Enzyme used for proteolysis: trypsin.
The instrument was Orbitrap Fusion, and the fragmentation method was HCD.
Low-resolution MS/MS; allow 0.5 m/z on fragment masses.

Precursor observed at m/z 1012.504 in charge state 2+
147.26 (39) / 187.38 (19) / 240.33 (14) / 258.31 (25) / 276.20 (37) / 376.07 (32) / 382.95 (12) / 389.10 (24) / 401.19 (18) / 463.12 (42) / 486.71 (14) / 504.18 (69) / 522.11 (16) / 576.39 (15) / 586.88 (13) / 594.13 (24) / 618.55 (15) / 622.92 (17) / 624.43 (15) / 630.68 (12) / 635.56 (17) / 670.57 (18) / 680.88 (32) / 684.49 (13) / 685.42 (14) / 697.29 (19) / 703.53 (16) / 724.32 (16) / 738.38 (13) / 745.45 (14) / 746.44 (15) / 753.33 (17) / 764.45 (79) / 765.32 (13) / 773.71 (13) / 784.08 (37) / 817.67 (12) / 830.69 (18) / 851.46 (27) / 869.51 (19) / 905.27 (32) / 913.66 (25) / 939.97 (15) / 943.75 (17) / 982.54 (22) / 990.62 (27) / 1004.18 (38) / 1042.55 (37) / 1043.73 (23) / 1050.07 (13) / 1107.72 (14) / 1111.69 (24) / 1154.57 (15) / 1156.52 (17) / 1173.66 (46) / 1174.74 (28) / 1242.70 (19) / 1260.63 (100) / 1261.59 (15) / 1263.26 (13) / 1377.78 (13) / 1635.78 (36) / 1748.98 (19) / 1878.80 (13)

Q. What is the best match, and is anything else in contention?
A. TLAGDRVTVEMSPYDLEK (very high, 99%)

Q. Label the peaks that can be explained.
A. [(147.26, "y1+"), (258.31, "a3+"), (276.20, "y2+"), (504.18, "y4+"), (685.42, "a7+"), (746.44, "y6-H2O+"), (764.45, "y6+"), (765.32, "y6+ 13C"), (784.08, "y13++"), (851.46, "y7+"), (905.27, "y16++"), (913.66, "b9+"), (982.54, "y8+"), (1042.55, "b10+"), (1043.73, "b10+ 13C"), (1156.52, "b11-NH3+"), (1173.66, "b11+"), (1174.74, "b11+ 13C"), (1242.70, "b12-H2O+"), (1260.63, "b12+"), (1261.59, "b12+ 13C"), (1635.78, "b15+"), (1748.98, "b16+")]

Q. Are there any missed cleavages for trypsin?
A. 1 in total, after R6.

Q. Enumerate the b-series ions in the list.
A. b9, b10, b11, b12, b15 and b16.